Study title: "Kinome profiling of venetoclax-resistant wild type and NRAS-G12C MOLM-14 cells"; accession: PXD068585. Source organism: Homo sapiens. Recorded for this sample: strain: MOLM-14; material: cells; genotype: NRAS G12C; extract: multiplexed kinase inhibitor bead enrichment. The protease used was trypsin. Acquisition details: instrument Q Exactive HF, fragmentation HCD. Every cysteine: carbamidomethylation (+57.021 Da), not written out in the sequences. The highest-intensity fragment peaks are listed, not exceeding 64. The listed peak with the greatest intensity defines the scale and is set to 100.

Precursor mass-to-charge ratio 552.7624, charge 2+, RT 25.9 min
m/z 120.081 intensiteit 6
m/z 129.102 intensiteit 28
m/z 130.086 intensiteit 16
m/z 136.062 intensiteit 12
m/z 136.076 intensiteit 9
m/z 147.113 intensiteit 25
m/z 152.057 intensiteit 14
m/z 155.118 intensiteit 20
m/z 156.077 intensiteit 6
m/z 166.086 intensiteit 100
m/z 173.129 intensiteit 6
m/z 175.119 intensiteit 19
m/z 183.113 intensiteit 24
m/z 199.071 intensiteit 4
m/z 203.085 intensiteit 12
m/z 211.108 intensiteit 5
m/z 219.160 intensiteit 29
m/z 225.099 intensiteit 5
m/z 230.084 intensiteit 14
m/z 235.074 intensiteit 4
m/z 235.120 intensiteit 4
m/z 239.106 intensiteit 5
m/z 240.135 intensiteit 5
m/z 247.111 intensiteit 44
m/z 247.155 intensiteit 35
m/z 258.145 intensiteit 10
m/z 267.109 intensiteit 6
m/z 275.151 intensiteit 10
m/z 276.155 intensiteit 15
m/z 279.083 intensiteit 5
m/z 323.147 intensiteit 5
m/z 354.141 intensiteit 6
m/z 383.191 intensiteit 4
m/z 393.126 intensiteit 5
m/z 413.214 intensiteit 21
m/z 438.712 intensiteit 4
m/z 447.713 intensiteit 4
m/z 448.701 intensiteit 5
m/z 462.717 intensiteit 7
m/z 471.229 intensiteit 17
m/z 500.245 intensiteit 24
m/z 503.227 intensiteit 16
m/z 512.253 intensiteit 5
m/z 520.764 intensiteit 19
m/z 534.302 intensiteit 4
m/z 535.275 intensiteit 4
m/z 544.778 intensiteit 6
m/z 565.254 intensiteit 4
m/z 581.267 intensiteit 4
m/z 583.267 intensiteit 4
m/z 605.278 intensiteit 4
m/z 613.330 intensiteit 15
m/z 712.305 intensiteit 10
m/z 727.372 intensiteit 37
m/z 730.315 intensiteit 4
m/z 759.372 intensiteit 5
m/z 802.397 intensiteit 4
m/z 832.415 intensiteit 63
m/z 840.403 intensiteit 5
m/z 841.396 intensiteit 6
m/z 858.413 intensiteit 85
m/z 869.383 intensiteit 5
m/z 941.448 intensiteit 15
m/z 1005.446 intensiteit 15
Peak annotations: 858.413 [y7], 247.111 [b2], 727.372 [y6], 129.102 [y1-H2O], 147.113 [y1], 183.113 [b2-CH4SO], 500.245 [y4], 413.214 [y3], 520.764 [precursor-CH4SO^2+], 471.229 [y8-CH4SO^2+], 503.227 [y8^2+], 130.086 [y1-NH3], 276.155 [y2], 613.330 [y5], 941.448 [y8-CH4SO], 1005.446 [y8], 258.145 [y2-H2O], 354.141 [SHE internal], 840.403 [y7-H2O], 393.126 [M[Oxidation]MN internal], 605.278 [b5]
Plausible peptides:
  VM[Oxidation]MNLSHEK (0.99)
Error: -0.1 ppm; Bonds covered: 8 of 8; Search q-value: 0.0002; Taxon: Homo sapiens; Precursor neutral mass: 1103.510 Da